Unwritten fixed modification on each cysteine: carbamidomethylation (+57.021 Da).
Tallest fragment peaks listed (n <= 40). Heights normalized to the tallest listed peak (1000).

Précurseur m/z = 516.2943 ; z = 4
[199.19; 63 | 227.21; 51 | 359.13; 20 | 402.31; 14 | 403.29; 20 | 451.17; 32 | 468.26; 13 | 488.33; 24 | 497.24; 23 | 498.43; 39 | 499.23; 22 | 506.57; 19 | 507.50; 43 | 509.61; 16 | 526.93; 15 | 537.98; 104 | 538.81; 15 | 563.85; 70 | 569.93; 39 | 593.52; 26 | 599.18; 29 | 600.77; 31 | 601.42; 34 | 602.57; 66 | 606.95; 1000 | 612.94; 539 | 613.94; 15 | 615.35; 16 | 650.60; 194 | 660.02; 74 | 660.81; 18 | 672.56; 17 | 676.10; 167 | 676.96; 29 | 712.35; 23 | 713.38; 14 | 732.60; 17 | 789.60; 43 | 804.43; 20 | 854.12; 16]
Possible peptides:
#1 IIEENLFEPLKEHPLLK, secure, 99%
Mods: none; Elemental formula: C97H156N22O27; Bond coverage: 7 of 16; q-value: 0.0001; From protein: DZIP3-like HEPN domain-containing protein (A0A8W8JTG4); Residues: 483-499; Species: Magallana gigas; Measured neutral mass: 2061.148 Da
Ions assigned: a2 (199.19), b2 (227.21), y9^2+ (537.98), b5 (599.18), y10^2+ (602.57), y15-H2O^3+ or y5 (606.95), y15^3+ (612.94), y16^3+ (650.60), y11^2+ (676.10), b6 (712.35), b6 13C (713.38), y13^2+ (789.60)

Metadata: The material is from Magallana gigas. The sample: material: gill mitochondria; extract: phosphoprotein-enriched mitochondrial proteins. Cleaved with trypsin. Ions fragmented via CID. Expect fragment mass errors of up to 0.5 m/z.